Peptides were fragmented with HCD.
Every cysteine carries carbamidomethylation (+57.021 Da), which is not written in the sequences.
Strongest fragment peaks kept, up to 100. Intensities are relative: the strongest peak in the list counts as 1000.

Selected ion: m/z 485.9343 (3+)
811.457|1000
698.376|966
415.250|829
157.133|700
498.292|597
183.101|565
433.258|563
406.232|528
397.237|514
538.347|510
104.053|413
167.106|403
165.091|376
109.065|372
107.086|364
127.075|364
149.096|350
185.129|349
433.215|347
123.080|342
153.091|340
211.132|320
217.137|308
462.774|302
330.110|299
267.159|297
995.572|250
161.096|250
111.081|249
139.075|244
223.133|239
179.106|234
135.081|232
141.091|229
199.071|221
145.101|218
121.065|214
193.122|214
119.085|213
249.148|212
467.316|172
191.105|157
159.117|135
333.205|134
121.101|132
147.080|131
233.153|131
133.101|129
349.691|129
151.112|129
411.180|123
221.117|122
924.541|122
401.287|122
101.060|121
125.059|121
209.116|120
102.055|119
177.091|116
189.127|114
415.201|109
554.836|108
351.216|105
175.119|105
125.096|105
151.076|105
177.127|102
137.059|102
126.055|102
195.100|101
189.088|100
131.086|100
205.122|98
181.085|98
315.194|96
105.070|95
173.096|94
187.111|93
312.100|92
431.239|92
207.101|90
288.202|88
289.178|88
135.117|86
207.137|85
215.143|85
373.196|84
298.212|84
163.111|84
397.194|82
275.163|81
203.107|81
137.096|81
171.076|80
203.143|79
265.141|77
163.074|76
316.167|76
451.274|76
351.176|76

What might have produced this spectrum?
- ESMLAILCHILR: 99%

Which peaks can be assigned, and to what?
a1	102.055
immonium M	104.053
y1	175.119
a2	189.088
b2-H2O	199.071
y2	288.202
internal LAI	298.212
internal MLA	316.167
b3-H2O	330.110
y5^2+	349.691
y3	401.287
y6^2+	406.232
internal LCH	411.180
y7^2+	462.774
y8^2+	498.292
y4	538.347
y9^2+	554.836
y5	698.376
y6	811.457
y7	924.541
y8	995.572

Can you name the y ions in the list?
y1, y2, y3, y4, y5, y6, y7, y8 and y9.

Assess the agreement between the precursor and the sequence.
The calculated m/z comes out at 485.9319, for an error of +5.0 ppm.

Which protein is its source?
E3 ubiquitin-protein ligase HUWE1 (HUWE1, Q7Z6Z7), residues 1271 to 1282.